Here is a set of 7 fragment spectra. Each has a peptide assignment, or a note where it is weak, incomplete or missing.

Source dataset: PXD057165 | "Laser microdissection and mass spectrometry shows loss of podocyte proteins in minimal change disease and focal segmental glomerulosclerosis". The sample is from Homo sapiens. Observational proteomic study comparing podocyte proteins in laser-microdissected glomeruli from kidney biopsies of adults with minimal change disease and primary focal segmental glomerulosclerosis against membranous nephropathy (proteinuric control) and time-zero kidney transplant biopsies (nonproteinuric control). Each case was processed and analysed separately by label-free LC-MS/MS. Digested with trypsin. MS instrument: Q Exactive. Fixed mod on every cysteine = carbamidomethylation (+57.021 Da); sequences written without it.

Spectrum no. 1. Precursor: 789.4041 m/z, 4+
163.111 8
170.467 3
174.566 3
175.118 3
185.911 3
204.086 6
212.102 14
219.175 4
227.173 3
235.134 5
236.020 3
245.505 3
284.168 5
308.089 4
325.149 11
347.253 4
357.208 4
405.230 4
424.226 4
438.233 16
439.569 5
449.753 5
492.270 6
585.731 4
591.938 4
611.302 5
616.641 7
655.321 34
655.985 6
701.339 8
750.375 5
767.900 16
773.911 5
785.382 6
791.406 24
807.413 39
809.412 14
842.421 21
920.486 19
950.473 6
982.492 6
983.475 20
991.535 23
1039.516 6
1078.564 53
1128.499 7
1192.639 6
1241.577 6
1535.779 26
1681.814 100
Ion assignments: -
Matches: no reliable match

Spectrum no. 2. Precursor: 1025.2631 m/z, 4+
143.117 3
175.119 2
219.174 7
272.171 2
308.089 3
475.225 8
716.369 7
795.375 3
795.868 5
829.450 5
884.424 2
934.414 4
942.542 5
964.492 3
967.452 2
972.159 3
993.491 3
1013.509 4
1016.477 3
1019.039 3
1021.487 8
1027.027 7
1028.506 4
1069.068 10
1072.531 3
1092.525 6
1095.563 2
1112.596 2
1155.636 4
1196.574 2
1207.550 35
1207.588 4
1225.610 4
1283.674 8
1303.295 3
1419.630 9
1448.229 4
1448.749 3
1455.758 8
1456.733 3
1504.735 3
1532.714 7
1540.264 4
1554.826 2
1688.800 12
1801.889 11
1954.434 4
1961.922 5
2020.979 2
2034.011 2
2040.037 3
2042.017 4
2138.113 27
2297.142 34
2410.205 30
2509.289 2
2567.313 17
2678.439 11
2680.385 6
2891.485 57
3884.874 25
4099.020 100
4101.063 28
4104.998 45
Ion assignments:
* 175.119 = y1
* 2040.037 = y17
* 1069.068 = y18^2+
* 2297.142 = y19
* 2410.205 = y20
* 2509.289 = y21
* 1283.674 = y22^2+
* 2891.485 = y25
* 964.492 = y25^3+
* 3884.874 = y35
* 884.424 = b9
* 1021.487 = b10
* 1092.525 = b11
* 1207.550 = b12
* 1419.630 = b14
* 1532.714 = b15
* 795.375 = b16^2+
* 1688.800 = b17
* 1801.889 = b18
* 1961.922 = b19
* 993.491 = a10
Matches:
#1 K[Methyl]APDAGGCLHADPDLGVLCPTGCQLQEALLQQERPIR, 40%
#2 none of these, 60%

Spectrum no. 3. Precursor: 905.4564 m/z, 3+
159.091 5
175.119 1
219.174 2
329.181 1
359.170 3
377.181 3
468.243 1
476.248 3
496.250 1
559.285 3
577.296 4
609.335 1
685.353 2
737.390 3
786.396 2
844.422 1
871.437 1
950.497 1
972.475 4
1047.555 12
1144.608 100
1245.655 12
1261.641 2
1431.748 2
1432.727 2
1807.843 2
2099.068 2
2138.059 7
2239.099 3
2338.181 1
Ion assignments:
* 1144.608 = y10
* 1245.655 = y11
* 2099.068 = b18
* 2138.059 = y18-18
* 329.181 = LNT internal
* 159.091 = immonium W
Matches:
#1 CTVVVRIM[Dioxidation]EFTTTLLNTSPEGWK, 35%
#2 none of these, 65%

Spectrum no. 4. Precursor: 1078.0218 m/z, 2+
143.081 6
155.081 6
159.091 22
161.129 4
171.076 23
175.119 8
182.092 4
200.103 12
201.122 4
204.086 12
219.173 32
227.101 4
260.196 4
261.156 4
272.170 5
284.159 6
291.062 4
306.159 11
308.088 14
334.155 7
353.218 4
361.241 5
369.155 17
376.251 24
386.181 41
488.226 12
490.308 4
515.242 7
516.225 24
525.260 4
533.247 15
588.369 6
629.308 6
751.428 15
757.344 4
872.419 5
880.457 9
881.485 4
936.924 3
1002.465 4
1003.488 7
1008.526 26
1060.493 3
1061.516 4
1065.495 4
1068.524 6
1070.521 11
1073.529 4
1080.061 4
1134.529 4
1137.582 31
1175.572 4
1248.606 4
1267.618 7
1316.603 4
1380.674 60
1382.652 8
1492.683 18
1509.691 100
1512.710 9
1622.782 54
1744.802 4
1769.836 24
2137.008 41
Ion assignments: -
Matches: no peptide assigned

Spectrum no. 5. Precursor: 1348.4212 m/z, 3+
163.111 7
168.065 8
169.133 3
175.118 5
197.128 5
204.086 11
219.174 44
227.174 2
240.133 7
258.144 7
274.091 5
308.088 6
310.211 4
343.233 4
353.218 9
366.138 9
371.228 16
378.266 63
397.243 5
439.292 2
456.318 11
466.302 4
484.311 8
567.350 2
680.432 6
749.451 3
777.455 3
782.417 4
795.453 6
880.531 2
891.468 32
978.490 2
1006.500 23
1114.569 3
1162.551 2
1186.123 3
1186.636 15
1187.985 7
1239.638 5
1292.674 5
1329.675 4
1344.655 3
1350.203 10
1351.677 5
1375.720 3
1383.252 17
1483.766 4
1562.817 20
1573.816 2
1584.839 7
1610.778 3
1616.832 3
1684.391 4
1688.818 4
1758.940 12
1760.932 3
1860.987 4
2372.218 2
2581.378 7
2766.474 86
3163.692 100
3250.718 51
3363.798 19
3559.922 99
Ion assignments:
* 175.118 = y1
* 891.468 = y7
* 1006.500 = y8
* 1562.817 = y13
* 1758.940 = y15
* 1186.123 = y21^2+
* 2581.378 = y23
* 1383.252 = y25^2+
* 3163.692 = y29
* 3250.718 = y30
* 3363.798 = y31
* 3559.922 = y33
* 258.144 = b3
* 371.228 = b4
* 484.311 = b5
* 680.432 = b7
* 1573.816 = y29-17^2+
* 240.133 = b3-18
* 353.218 = b4-18
* 466.302 = b5-18
* 343.233 = a4
* 456.318 = a5
* 169.133 = PV-28 internal
* 197.128 = PV internal
* 227.174 = LL internal
* 310.211 = LPV internal
* 397.243 = PVLS internal
Matches:
#1 LGSLLPVLSPTSLPSPLPATLETPVPAFLKN[Deamidated]QEFLQAR, 90%

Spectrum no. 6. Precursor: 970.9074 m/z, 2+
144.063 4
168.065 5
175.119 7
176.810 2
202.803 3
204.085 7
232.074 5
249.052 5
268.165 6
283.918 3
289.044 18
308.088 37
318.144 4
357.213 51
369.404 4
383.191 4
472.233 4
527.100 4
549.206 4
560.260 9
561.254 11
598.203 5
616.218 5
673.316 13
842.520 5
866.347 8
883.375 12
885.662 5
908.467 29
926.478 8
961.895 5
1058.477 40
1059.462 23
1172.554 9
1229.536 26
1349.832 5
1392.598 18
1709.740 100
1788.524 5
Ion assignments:
* 175.119 = y1
* 560.260 = y4
* 1058.477 = y9
* 1229.536 = y11
* 1392.598 = y12
* 1709.740 = y15
* 232.074 = b2
* 549.206 = b5
* 961.895 = parent-18^2+
* 318.144 = PGY internal
Matches:
#1 CAPGYYGNPSQ[Deamidated]GQPCQR, 35%
#2 CAPGYYGNPSQGQ[Deamidated]PCQR, 25%
#3 CAPGYYGNPSQGQPCQ[Deamidated]R, 15%
#4 none of these, 25%
Too few site-determining ions to place the modification firmly.

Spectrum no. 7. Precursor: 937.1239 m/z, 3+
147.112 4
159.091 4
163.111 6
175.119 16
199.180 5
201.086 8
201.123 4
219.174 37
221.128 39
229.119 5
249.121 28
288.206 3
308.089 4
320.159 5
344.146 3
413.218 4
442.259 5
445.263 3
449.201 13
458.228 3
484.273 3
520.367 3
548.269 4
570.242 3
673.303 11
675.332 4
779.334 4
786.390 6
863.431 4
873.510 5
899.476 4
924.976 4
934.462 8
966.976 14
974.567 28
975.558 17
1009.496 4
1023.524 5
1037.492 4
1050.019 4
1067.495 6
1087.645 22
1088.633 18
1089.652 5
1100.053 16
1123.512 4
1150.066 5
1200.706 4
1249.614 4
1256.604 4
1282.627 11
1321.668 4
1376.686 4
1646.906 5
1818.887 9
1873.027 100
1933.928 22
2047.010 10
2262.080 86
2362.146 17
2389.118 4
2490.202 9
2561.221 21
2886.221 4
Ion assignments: -
Matches: none found